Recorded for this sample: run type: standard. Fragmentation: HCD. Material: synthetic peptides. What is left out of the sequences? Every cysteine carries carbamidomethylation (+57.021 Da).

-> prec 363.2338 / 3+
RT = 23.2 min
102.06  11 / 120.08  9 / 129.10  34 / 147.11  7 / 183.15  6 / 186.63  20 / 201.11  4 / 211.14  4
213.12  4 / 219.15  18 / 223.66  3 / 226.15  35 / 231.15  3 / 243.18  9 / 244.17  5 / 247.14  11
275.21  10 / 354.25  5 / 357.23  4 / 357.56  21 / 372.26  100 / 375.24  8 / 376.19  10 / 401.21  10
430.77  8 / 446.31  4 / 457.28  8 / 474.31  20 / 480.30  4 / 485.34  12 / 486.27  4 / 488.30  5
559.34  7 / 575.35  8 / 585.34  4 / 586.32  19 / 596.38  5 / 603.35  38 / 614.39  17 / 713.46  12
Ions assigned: 147.11 [y1] | 275.21 [y2] | 372.26 [y3] | 186.63 [y3 2+] | 485.34 [y4] | 243.18 [y4 2+] | 614.39 [y5] | 713.46 [y6] | 357.23 [y6 2+] | 430.77 [y7 2+] | 480.30 [y8 2+] | 375.24 [b3] | 474.31 [b4] | 603.35 [b5] | 129.10 [y1-H2O] | 354.25 [y3-H2O] | 596.38 [y5-H2O] | 211.14 [b2-NH3] | 457.28 [b4-NH3] | 585.34 [b5-H2O] | 586.32 [b5-NH3] | 446.31 [a4] | 575.35 [a5] | 357.56 [parent-NH3 3+] | 219.15 [int VF-CO] | 226.15 [int PK] | 247.14 [int VF] | 376.19 [int FVE] | 102.06 [Imm-E] | 120.08 [Imm-F]
Best hit: KVFVEIPKK, 0.99
Mods: none
Molecular formula: C53H90N12O12
Calculated monoisotopic mass: 1086.6801 Da
Mass error: -0.5 ppm
Share of listed intensity explained: 90%